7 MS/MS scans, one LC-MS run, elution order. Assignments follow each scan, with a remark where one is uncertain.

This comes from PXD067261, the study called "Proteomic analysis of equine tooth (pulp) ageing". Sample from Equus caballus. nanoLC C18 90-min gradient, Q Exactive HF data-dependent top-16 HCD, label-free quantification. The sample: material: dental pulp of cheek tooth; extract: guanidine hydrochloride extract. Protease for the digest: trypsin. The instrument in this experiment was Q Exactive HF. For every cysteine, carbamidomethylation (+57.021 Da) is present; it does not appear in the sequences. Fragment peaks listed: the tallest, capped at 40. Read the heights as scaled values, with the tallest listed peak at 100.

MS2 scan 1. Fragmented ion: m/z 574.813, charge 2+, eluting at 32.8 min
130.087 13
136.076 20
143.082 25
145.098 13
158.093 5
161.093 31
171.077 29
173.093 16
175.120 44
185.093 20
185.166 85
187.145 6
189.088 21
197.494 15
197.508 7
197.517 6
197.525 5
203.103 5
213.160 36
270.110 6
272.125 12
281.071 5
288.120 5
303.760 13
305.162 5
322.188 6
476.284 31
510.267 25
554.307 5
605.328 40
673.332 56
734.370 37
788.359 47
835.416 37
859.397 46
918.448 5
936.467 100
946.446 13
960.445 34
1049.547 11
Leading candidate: VLTTEESLTR
Assignment confidence: very strong, 99%
Bonds covered: 7 of 9 | Protein match: C5a anaphylatoxin chemotactic receptor 1 (C5AR1, A0A9L0R542) | Protein positions: 499-508 | Neutral mass: 1147.611 Da | Residues the ladder does not order: S7-T9
Identified fragments: 175.120: y1, 476.284: y4, 605.328: y5, 734.370: y6, 835.416: y7, 936.467: y8, 1049.547: y9, 213.160: b2, 158.093: y1-NH3, 918.448: y8-H2O, 185.166: a2, 185.093: internal TT-H2O, 203.103: internal TT
Likely co-fragmented peptide: TSTADYSTFR/2 at m/z 574.77, with 189.088: b2, 322.188: y2, 510.267: y4, 673.332: y5, 788.359: y6, 859.397: y7, 960.445: y8

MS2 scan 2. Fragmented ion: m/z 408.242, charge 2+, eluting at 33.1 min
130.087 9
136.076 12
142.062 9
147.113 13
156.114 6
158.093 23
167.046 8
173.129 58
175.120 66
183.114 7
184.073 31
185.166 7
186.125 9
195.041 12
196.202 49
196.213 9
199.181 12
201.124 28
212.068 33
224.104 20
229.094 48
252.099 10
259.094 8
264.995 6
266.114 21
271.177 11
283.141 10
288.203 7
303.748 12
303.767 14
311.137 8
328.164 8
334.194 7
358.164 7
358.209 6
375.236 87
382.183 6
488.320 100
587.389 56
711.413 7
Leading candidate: NNVLSIR
Assignment confidence: very strong, 99%
Bonds covered: 5 of 6 | Protein match: Olfactomedin 4 (OLFM4, F7DPZ6) | Protein positions: 196-202 | Neutral mass: 814.469 Da | Residues the ladder does not order: none
Identified fragments: 175.120: y1, 288.203: y2, 375.236: y3, 488.320: y4, 587.389: y5, 229.094: b2, 328.164: b3, 158.093: y1-NH3, 271.177: y2-NH3, 358.209: y3-NH3, 212.068: b2-NH3, 311.137: b3-NH3, 173.129: internal LS-CO, 183.114: internal LS-H2O, 201.124: internal LS

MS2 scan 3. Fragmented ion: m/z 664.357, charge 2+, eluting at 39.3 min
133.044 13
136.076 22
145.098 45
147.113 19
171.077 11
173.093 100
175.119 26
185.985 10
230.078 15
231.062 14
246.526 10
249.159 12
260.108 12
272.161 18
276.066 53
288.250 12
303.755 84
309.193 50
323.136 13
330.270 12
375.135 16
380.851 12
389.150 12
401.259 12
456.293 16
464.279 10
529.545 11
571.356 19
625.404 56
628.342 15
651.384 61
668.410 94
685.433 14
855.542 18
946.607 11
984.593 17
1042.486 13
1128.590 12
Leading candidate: no reliable match
Neutral mass: 1326.699 Da

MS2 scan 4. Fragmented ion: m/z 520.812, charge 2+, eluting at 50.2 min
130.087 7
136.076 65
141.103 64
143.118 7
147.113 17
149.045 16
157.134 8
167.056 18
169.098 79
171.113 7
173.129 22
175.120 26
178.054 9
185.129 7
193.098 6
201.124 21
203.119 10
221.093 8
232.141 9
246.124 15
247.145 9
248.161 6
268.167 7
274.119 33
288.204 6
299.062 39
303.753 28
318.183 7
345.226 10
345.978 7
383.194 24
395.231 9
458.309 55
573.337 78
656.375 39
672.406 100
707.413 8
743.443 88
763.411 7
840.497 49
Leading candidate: LSPAVDILGR
Assignment confidence: very strong, 99%
Bonds covered: 8 of 9 | Protein match: Leukocyte associated immunoglobulin like receptor 1 (LOC102149211, A0A9L0TA95) | Protein positions: 204-213 | Neutral mass: 1039.609 Da | Residues the ladder does not order: L1-S2
Identified fragments: 175.120: y1, 232.141: y2, 345.226: y3, 458.309: y4, 573.337: y5, 672.406: y6, 743.443: y7, 840.497: y8, 201.124: b2, 173.129: a2, 141.103: internal PA-CO, 143.118: internal AV-CO, 169.098: internal PA, 171.113: internal AV, 268.167: internal PAV, 383.194: internal PAVD

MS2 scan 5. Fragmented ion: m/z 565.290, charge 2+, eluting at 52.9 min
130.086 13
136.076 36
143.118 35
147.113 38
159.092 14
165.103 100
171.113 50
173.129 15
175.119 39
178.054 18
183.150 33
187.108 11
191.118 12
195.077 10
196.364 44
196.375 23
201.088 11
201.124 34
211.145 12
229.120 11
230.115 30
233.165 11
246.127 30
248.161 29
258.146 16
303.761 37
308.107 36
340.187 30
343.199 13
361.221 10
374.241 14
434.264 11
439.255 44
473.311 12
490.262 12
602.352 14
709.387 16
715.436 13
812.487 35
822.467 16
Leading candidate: FCLFQSVTK
Assignment confidence: very strong, 99%
Bonds covered: 5 of 8 | Protein match: Transferrin (O97971) | Protein positions: 14-22 | Neutral mass: 1128.565 Da | Residues the ladder does not order: F1-C2, F4-Q5, S6-V7
Identified fragments: 147.113: y1, 248.161: y2, 434.264: y4, 709.387: y6, 822.467: y7, 308.107: b2, 130.086: y1-NH3

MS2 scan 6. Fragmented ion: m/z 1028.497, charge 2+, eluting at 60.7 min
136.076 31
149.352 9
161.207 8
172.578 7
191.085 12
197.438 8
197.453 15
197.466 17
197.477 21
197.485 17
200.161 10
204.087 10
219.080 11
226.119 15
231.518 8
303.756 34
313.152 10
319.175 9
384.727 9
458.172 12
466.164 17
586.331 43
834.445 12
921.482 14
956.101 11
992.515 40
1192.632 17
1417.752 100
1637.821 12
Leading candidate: SMEAGYPQSIASTFPGIGSR
Assignment confidence: strong, 90%
Bonds covered: 9 of 19 | Neutral mass: 2054.979 Da | Residues the ladder does not order: S1-M2, E3-A4, G5-Y6, P7-Q8, S9-I10, T13-F14, P15-I17, G18-R20
Identified fragments: 319.175: y3, 586.331: y6, 834.445: y8, 921.482: y9, 992.515: y10, 1192.632: y12, 1417.752: y14, 1637.821: y16, 219.080: b2, 458.172: b5-H2O, 191.085: a2, 226.119: internal PQ, 313.152: internal PQS, 136.076: imm. Y

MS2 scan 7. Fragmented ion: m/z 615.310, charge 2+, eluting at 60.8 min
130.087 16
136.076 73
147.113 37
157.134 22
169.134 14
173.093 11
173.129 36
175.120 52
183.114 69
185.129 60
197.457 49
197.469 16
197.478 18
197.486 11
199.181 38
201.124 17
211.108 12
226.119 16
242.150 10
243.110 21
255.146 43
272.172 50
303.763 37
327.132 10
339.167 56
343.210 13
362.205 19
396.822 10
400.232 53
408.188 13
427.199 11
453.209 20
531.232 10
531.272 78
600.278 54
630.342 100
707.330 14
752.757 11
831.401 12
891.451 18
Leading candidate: [Gln->pyro-Glu]-QVQNFVMGAPR
Assignment confidence: very strong, 99%
Bonds covered: 9 of 10 | Protein match: Integrin subunit alpha M (ITGAM, F7ASK6) | Protein positions: 443-453 | Neutral mass: 1228.605 Da | Residues the ladder does not order: Q1-V2
Identified fragments: 175.120: y1, 272.172: y2, 343.210: y3, 400.232: y4, 531.272: y5, 630.342: y6, 891.451: y8, 211.108: b2, 339.167: b3, 453.209: b4, 600.278: b5, 255.146: y2-NH3, 183.114: a2, 226.119: internal GAP, 243.110: internal QN